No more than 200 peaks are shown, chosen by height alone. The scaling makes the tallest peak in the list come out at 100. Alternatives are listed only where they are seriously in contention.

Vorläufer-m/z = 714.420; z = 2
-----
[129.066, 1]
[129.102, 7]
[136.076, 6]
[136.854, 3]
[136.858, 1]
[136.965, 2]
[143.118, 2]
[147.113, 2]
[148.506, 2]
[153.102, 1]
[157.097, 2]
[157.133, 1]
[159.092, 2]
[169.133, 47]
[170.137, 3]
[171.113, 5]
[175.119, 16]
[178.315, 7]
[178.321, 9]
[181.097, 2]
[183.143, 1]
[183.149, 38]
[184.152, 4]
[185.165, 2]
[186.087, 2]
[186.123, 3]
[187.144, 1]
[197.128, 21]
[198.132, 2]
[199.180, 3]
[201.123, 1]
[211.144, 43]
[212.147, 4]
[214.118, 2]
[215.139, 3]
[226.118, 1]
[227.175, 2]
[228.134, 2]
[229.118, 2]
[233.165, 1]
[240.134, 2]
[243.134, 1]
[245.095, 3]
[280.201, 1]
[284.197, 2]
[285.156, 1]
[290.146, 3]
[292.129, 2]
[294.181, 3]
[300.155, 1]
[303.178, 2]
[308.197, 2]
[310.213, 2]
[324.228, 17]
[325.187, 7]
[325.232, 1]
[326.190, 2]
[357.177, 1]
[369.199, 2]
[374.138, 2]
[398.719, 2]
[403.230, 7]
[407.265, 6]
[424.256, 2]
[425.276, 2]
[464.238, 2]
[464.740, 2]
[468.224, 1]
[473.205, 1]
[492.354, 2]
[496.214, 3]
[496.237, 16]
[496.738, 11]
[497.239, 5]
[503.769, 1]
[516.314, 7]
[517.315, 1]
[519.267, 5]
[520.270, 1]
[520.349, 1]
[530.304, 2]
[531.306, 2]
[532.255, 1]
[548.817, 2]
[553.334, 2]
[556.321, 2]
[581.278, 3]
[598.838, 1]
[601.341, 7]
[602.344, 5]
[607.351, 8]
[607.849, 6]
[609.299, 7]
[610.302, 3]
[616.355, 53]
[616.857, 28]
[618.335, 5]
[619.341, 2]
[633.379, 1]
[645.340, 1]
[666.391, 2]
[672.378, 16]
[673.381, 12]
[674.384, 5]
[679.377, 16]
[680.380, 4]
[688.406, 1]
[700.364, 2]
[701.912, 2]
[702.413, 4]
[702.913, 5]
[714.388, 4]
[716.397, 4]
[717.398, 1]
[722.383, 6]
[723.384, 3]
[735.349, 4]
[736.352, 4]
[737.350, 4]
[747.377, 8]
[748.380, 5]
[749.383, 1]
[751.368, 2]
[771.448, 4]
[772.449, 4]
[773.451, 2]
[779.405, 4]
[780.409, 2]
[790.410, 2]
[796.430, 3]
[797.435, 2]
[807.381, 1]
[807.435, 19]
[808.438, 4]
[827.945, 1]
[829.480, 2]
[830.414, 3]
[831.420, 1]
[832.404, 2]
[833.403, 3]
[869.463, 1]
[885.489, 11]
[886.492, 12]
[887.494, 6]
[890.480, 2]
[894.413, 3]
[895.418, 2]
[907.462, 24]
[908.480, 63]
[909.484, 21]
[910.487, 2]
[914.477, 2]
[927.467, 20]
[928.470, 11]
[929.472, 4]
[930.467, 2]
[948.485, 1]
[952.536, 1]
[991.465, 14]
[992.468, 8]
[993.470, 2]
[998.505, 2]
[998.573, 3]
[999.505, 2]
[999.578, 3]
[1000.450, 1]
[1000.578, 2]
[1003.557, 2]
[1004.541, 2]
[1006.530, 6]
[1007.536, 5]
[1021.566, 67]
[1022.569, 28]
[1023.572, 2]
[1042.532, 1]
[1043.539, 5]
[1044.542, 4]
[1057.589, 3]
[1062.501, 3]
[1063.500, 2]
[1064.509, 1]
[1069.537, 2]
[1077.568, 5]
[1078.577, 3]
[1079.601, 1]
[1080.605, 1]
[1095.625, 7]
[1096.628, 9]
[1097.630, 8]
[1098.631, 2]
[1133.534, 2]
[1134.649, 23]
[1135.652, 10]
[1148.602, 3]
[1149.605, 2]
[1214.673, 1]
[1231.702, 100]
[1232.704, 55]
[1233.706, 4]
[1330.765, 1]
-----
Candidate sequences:
#1 PVPLLTQYLLDR (almost certain)
Modifications: none | Calculated mass: 1426.8184 Da | Share of listed intensity explained: 60% | Cleavages seen: 11 of 11 | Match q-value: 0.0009
Peak identities: 175.119 is y1, 290.146 is y2, 403.230 is y3, 516.314 is y4, 679.377 is y5, 807.435 is y6, 908.480 is y7, 1021.566 is y8, 1134.649 is y9, 1231.702 is y10, 616.355 is y10^2, 1330.765 is y11, 197.128 is b2, 294.181 is b3, 407.265 is b4, 520.349 is b5, 790.410 is y6-NH3, 890.480 is y7-H2O, 1003.557 is y8-H2O, 1004.541 is y8-NH3, 1214.673 is y10-NH3, 607.351 is y10-H2O^2, 169.133 is a2, 492.354 is a5, 183.149 is int. PL-CO, 187.144 is int. LT-CO, 199.180 is int. LL-CO, 201.123 is int. LD-CO, 211.144 is int. PL, 215.139 is int. LT, 227.175 is int. LL, 229.118 is int. LD, 292.129 is int. QY, 310.213 is int. VPL, 324.228 is int. PLL, 425.276 is int. PLLT, 553.334 is int. PLLTQ, 716.397 is int. PLLTQY, 136.076 is immonium Y, 170.137 is a2+i, 184.152 is int. PL-CO+i, 198.132 is b2+i, 212.147 is int. PL+i, 325.232 is int. PLL+i, 517.315 is y4+i, 607.849 is y10-H2O^2+i, 616.857 is y10^2+i, 680.380 is y5+i, 717.398 is int. PLLTQY+i, 808.438 is y6+i, 909.484 is y7+i, 910.487 is y7+2i, 1022.569 is y8+i, 1023.572 is y8+2i, 1135.652 is y9+i, 1232.704 is y10+i, 1233.706 is y10+2i

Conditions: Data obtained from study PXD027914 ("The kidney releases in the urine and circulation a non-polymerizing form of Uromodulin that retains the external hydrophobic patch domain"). Recorded for this sample: organism: Homo sapiens; method: Orbitrap Fusion Lumos, trypsin digest, EThcD. Cleavage enzyme: trypsin. The fragments were produced by HCD.